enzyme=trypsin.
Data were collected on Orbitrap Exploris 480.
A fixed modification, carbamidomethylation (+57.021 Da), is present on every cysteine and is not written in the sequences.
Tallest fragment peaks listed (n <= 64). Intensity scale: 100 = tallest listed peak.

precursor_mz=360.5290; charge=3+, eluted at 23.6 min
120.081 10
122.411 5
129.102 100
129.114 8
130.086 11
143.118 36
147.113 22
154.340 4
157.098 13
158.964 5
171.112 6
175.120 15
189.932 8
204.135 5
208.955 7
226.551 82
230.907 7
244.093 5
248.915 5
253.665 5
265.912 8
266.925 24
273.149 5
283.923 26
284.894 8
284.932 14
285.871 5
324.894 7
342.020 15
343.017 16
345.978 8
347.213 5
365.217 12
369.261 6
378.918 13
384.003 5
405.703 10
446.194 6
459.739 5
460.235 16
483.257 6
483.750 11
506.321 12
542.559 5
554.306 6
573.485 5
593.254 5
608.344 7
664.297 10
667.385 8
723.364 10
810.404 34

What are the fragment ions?
147.113: y1 +K
365.217: y3 +FA
608.344: y5 +KD
723.364: y6 +D
810.404: y7 +S
405.703: y7(2+)
483.750: y9(2+) +GV
171.112: b2 +IG
129.102: y1-H2O
130.086: y1-NH3
143.118: a2
120.081: imm. F

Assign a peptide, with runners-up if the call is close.
IGVSDKDFAK
Reliability: 99%

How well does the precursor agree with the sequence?
From the calculated m/z, 360.5292, an error of -0.7 ppm follows.

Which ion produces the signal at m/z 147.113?
m/z 147.113: y1, the last residue (K), charge 1+.

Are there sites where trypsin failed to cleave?
The enzyme failed to cut after K6, giving a count of 1.

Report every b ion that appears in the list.
b2.